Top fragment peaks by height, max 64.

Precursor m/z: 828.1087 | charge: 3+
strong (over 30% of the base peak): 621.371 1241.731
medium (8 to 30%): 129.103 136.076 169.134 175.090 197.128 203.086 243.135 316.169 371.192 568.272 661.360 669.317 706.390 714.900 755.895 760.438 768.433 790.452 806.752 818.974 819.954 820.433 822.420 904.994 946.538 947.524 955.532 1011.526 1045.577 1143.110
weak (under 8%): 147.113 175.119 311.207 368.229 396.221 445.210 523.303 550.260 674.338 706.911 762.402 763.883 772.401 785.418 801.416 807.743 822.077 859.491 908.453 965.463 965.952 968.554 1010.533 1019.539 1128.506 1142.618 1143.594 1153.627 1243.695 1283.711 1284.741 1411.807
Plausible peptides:
- AMLEQTGDGPAGIPVVSVVGKSNAGK	confident, 99%
Modifications: none
Calculated monoisotopic mass: 2481.2897 Da
Mass error: +5.9 ppm
From protein: Molybdopterin-guanine dinucleotide biosynthesis protein MobB (DEACI_0232, A0A8S0X706)
Position in protein: 2-27
Taxon: Acididesulfobacillus acetoxydans
Annotated peaks:
- y1, 147.11
- y7, 661.36
- y8, 760.44
- y9, 859.49
- y10, 946.54
- y11(2+), 523.30
- y13, 1241.73
- y13(2+), 621.37
- y15, 1411.81
- y17(2+), 790.45
- y18(2+), 818.97
- y20(2+), 904.99
- y21(2+), 955.53
- y22(2+), 1019.54
- b2, 203.09
- b3, 316.17
- b4, 445.21
- b12, 1128.51
- y1-18, 129.10
- y22-18(2+), 1010.53
- a2, 175.09
- parent-17(3+), 822.42
- internal-PV-28, 169.13
- internal-PV, 197.13
- internal-LE, 243.14
- internal-LEQ, 371.19

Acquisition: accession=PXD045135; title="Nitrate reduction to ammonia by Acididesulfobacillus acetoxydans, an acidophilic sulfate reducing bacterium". The origin of the sample is Acididesulfobacillus acetoxydans. Experimental condition: strain: DSM 29876; material: cells; medium: anoxic basal medium with glycerol and yeast extract; time: mid-exponential phase; treatment: sulfate as electron acceptor (20 mM sulfate). For digestion, trypsin was used. Note that the data were acquired on Orbitrap Exploris 480 with HCD fragmentation.